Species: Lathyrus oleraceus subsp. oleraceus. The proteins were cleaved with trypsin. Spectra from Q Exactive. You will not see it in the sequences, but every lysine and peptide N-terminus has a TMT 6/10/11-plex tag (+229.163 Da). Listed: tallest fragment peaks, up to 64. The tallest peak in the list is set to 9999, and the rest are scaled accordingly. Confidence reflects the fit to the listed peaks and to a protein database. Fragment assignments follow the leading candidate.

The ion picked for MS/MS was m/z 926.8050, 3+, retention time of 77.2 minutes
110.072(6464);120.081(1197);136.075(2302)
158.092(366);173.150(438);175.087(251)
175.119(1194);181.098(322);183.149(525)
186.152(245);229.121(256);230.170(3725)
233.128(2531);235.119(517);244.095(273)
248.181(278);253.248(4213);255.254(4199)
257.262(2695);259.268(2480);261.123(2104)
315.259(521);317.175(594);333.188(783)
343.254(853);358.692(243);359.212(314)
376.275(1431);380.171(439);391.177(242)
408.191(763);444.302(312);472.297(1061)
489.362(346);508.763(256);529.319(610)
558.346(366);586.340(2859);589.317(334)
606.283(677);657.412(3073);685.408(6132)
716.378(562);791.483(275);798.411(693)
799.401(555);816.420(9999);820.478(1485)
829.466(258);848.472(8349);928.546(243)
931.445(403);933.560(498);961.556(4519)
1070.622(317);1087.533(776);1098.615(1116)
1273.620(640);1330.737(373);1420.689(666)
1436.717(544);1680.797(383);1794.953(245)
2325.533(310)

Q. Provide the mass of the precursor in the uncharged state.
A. It comes to 2777.393 Da, via (m/z − 1.00728) × 3.

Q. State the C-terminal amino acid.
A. Arginine, symbol R.

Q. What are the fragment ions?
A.
110.072: immonium H
120.081: immonium F
136.075: immonium Y
158.092: y1-NH3
175.119: y1
230.170: intact tag
233.128: int. PY-CO
235.119: int. HP
244.095: int. EGG
261.123: int. PY
315.259: a1
333.188: y3
343.254: b1
391.177: int. FWG
408.191: int. PYF
444.302: a2
472.297: b2
529.319: b3
558.346: a4
586.340: b4
606.283: y6
657.412: a5
685.408: b5
798.411: y8-H2O
799.401: y8-NH3
816.420: y8
820.478: a6
848.472: b6
931.445: y9
933.560: a7
961.556: b7
1070.622: a8
1087.533: y11
1098.615: b8
1273.620: y12
1420.689: y13
1680.797: y15

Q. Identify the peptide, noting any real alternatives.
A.
1) LEGGVYLHPYFWGVDPIGSESAR (confidence 0.99)

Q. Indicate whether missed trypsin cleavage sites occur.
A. No, none.

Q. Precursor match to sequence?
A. From the calculated m/z, 926.8078, an error of -3.0 ppm follows.

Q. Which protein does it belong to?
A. Alpha/beta hydrolase fold-3 domain-containing protein (KIW84_073173, A0A9D4VQ65, Pisum sativum), residues 184 to 206.